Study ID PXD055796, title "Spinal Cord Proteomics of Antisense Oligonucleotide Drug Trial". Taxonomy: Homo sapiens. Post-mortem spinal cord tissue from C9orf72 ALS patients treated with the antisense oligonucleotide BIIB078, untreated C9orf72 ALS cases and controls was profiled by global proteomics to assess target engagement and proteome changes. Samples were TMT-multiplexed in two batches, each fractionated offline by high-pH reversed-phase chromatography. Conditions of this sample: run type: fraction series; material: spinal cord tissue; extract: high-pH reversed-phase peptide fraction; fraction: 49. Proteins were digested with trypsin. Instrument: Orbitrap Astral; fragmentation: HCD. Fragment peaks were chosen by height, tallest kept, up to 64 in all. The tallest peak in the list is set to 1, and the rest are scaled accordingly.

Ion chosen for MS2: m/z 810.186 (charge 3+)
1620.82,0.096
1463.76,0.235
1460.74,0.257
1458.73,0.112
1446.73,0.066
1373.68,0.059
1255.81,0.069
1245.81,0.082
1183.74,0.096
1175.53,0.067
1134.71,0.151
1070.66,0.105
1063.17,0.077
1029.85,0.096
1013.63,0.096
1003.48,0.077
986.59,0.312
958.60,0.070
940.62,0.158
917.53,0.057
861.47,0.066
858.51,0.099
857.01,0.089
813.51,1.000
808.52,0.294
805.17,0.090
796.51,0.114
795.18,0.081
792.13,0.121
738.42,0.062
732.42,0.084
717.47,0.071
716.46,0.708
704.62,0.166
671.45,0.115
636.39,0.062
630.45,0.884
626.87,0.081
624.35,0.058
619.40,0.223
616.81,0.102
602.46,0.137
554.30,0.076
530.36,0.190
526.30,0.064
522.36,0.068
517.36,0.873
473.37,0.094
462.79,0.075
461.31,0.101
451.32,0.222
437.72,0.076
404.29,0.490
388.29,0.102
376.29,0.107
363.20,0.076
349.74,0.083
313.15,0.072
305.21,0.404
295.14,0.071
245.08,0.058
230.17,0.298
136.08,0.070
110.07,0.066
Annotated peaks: internal PSQ-H2O 295.14, intact tag 305.21, internal PSQ 313.15, internal PPPA 363.20, a1 376.29, b1 404.29, y1 451.32, b2 517.36, y2 522.36, internal K(+304.21)P 530.36, a3 602.46, y3 619.40, b3 630.45, y7-NH3^2 671.45, y4 716.46, b9^2 808.52, y5 813.51, internal PSQQIK(+304.21) 986.59, b7 1070.66, b8 1183.74, y6 1245.81
Best hit: (+304.21)-VLIPSQQIK(+304.21)PPPAK(+304.21) [99%]
Chemical formula: C95[13C]21H197N21[15N]6O27
Theoretical neutral mass: 2427.5399 Da
Bond coverage: 10 of 13
Measured neutral mass: 2427.536 Da
Termini: one end was not made by the enzyme